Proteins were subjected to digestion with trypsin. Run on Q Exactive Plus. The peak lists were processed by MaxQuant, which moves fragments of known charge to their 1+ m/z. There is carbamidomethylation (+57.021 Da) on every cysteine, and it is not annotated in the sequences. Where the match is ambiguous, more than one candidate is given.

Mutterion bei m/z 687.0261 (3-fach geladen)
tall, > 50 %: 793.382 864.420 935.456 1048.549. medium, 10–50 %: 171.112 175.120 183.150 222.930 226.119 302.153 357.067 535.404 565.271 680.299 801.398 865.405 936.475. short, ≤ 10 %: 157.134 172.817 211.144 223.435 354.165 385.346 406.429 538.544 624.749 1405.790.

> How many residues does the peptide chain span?
20 amino acid residues.

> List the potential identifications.
VAMVTNGAGPIIAAIDNFER
Match confidence: almost certain
Other candidates: none

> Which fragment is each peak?
175.120 -> y1; 226.119 -> y3(2+); 565.271 -> y4; 680.299 -> y5; 793.382 -> y6; 864.420 -> y7; 935.456 -> y8; 1048.549 -> y9; 171.112 -> b2; 302.153 -> b3; 801.398 -> b9; 936.475 -> y18-NH3(2+); 183.150 -> internal PI-CO; 211.144 -> internal PI

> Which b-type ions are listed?
b2, b3 and b9.

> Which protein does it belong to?
CoA-binding protein (NVIE_003120, A0A060HMT2), residues 552 to 571.

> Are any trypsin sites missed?
The peptide contains none.